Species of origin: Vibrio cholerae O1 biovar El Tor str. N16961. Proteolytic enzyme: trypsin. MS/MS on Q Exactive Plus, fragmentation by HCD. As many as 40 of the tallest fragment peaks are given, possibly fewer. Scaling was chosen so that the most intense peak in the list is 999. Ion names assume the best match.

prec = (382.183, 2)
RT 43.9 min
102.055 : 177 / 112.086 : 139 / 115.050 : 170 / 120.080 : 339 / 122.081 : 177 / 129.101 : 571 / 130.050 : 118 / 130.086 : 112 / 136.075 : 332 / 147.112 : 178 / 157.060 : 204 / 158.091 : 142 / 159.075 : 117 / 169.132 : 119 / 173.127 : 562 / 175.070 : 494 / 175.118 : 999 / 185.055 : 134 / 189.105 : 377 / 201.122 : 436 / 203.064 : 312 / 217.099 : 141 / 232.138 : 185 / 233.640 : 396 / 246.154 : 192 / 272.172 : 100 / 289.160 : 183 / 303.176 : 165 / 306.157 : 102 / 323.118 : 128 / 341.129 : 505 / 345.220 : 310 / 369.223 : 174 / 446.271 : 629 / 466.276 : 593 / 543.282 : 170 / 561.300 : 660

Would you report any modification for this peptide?
No reportable modification.

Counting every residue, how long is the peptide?
Number of residues: 7.

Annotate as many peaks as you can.
175.118: y1
246.154: y2
345.220: y3
446.271: y4
561.300: y5
203.064: b2
158.091: y1-NH3
543.282: y5-H2O
185.055: b2-H2O
175.070: a2
112.086: Imm-R-NH3

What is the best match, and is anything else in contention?
DSDTVAR
P(correct): 99%